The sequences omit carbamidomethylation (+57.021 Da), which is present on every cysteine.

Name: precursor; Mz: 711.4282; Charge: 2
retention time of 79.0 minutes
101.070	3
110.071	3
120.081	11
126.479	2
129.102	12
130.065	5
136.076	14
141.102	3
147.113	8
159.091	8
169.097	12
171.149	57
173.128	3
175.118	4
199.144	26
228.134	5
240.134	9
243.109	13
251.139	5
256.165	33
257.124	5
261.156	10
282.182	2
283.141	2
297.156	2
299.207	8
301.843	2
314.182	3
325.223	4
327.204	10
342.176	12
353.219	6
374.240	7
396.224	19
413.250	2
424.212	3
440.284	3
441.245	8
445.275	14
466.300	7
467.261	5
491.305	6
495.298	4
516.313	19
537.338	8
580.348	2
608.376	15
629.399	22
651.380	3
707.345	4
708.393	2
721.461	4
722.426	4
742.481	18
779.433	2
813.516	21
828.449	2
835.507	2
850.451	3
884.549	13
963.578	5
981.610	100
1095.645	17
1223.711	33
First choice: VVGANPAAILAALNK - 0.99
Mods: none
Chemical formula: C64H112N18O18
Calculated monoisotopic mass: 1420.8402 Da
Explained intensity: 77%
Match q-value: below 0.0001
Specificity: one end was not made by the enzyme
Stretches of unproven order: none
Assigned peaks:
y1 147.113
y2 261.156
y3 374.240
y4 445.275
y5 516.313
y6 629.399
y7 742.481
y8 813.516
y9 884.549
y10 981.610
y10 2+ 491.305
y11 1095.645
y13 1223.711
b2 199.144
b3 256.165
b4 327.204
b5 441.245
y1-H2O 129.102
a2 171.149
a4 299.207
a5 413.250
internal PA-CO 141.102
internal PA 169.097
internal LN 228.134
internal PAA 240.134
internal GAN 243.109
internal ANP 283.141
internal VGAN 342.176
internal PAAI 353.219
internal PAAIL 466.300
internal PAAILA 537.338

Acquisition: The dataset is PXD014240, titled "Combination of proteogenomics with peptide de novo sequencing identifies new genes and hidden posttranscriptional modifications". Organism(s): Sordaria macrospora. The proteins were cleaved with trypsin.